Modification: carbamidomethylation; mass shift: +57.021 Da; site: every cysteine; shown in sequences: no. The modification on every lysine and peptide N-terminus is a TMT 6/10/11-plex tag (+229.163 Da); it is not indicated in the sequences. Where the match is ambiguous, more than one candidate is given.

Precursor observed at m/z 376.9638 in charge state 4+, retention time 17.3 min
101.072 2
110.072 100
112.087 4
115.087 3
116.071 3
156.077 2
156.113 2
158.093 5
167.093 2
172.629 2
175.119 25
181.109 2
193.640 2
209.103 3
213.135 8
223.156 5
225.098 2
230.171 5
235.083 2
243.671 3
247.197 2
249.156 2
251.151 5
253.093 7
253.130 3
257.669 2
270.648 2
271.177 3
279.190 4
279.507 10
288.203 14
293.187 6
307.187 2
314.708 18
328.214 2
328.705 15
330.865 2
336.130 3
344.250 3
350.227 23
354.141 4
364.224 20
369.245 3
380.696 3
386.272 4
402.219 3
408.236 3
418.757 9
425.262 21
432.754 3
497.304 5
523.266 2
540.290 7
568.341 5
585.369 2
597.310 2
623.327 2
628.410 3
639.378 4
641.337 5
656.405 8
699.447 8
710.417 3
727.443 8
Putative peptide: RQAAAHTDHLR - 99%
Modifications: only the fixed ones | Precursor mass error: +2.6 ppm | Explained intensity: 77% | Bond coverage: 10 of 10 | From protein: MICOS complex subunit Mic60 (Immt, Q8CAQ8) | Position in protein: 484-494 | Residues whose order the peaks leave open: none
Fragment matches:
101.072 2 immonium Q
110.072 100 immonium H
112.087 4 immonium R-NH3
115.087 3 none
116.071 3 none
156.077 2 none
156.113 2 none
158.093 5 y1-NH3
167.093 2 none
172.629 2 none
175.119 25 y1
181.109 2 int AH-CO
193.640 2 b1++
209.103 3 int AH
213.135 8 y3++
223.156 5 int HL-CO
225.098 2 int DH-CO
230.171 5 cleaved tag
235.083 2 none
243.671 3 none
247.197 2 none
249.156 2 b2-NH3++
251.151 5 int HL
253.093 7 int DH
253.130 3 none
257.669 2 b2++
270.648 2 y4++
271.177 3 y2-NH3
279.190 4 none
279.507 10 none
288.203 14 y2
293.187 6 b3++
307.187 2 none
314.708 18 none
328.214 2 none
328.705 15 b4++
330.865 2 none
336.130 3 int HTD-H2O
344.250 3 none
350.227 23 none
354.141 4 int HTD
364.224 20 b5++
369.245 3 none
380.696 3 y6-H2O++
386.272 4 b1
402.219 3 none
408.236 3 y3-NH3
418.757 9 none
425.262 21 y3
432.754 3 b6++
497.304 5 b2-NH3
523.266 2 y4-NH3
540.290 7 y4
568.341 5 b3-NH3
585.369 2 b3
597.310 2 none
623.327 2 y5-H2O
628.410 3 a4
639.378 4 b4-NH3
641.337 5 y5
656.405 8 b4
699.447 8 a5
710.417 3 b5-NH3
727.443 8 b5

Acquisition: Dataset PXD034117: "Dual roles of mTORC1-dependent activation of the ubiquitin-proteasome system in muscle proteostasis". The material is from Mus musculus. Recorded for this sample: material: skeletal muscle. The protease used was trypsin. Tandem mass spectra were obtained on Q Exactive HF.